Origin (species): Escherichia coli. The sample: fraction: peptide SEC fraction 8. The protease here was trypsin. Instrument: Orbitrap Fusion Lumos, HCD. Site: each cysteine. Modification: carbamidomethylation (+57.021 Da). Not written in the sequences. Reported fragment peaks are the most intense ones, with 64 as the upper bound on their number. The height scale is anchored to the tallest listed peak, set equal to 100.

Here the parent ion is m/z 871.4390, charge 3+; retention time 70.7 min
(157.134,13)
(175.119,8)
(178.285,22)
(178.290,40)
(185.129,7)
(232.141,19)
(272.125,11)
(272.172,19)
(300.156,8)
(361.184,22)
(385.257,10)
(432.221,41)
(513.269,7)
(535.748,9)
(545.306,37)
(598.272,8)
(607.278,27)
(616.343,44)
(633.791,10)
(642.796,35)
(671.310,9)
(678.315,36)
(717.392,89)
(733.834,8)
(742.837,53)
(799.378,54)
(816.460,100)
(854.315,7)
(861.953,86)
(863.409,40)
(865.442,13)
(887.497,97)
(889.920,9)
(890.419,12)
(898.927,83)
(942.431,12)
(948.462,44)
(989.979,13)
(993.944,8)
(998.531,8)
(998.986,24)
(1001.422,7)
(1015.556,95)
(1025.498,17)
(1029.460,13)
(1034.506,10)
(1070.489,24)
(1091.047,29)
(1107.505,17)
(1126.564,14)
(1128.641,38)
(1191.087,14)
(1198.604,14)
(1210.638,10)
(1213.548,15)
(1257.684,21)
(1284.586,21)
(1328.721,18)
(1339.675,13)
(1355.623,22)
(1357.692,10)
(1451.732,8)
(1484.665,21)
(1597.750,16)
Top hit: ERQEQQE(me)QE(me)AAELQAVTAIAEGR 80% / something unlisted 20%
Labelled peaks: y8 (816.46) | y9 (887.50) | y10 (1015.56) | y7 (717.39) | b15^2 (898.93) | b6 (799.38) | b12^2 (742.84) | b16^2 (948.46) | y6 (616.34) | y4 (432.22) | b14^2 (863.41) | y11 (1128.64) | y5 (545.31) | b11^2 (678.32) | b10^2 (642.80) | b19^2 (1091.05) | b9^2 (607.28) | b8 (1070.49) | b17^2 (998.99) | y3 (361.18) | b11 (1355.62) | b10 (1284.59) | b12 (1484.67) | y12 (1257.68) | y2 (232.14) | y13 (1328.72) | b18-18^2 (1025.50) | b13 (1597.75) | b9 (1213.55) | b21^2 (1191.09) | b20^2 (1126.56) | internal AI-28 (157.13) | precursor-18^3 (865.44) | b17-18^2 (989.98) | b15-17^2 (890.42) | b7 (942.43) | internal QE(me) (272.13) | b18^2 (1034.51) | b10-18^2 (633.79) | b8^2 (535.75) | b5 (671.31) | b15-18^2 (889.92) | b9-18^2 (598.27) | b12-18^2 (733.83) | y10-17 (998.53) | y1 (175.12) | internal AI (185.13)